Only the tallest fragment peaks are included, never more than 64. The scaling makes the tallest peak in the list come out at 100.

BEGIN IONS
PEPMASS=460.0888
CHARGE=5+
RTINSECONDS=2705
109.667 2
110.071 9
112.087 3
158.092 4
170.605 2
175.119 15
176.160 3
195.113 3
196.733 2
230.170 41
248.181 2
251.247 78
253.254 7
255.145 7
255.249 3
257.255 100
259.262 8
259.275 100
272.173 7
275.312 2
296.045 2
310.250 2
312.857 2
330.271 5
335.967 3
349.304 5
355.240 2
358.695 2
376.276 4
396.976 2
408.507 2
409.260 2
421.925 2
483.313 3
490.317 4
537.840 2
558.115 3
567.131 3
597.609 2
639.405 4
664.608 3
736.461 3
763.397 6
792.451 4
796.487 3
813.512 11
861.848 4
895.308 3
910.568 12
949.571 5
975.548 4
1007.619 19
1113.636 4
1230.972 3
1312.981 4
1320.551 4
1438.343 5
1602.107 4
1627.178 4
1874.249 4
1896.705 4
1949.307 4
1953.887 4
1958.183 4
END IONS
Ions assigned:
- R-NH3 immonium, 112.087
- y(1)-NH3+, 158.092
- y(1)+, 175.119
- tag ion, 230.170
- y(2)-NH3+, 255.145
- y(2)+, 272.173
- y(5)-NH3+, 796.487
- y(5)+, 813.512
- y(6)+, 910.568
- y(7)+, 1007.619
Candidate sequences:
  [+229.1629]-K[+229.1629]EESK[+229.1629]PPPSK[+229.1629]PR (good, 90%)
Mods: a TMT 6/10/11-plex tag on the N-terminus, a TMT 6/10/11-plex tag on K1, a TMT 6/10/11-plex tag on K5 and a TMT 6/10/11-plex tag on K10; Share of listed intensity explained: 21%; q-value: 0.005; Organism: Mytilus galloprovincialis; Observed mass: 2295.408 Da

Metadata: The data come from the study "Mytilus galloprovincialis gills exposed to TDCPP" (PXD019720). Sample origin: Mytilus galloprovincialis. Conditions of this sample: run type: fraction series; material: gills; mixed conditions: control, solvent control (acetone) and TDCPP 10 µg/L at 7 and 28 days; extract: high pH reversed-phase peptide fraction; fraction: fraction 7. Digestion protease: trypsin. Measurements were performed with LTQ Orbitrap Elite as the instrument.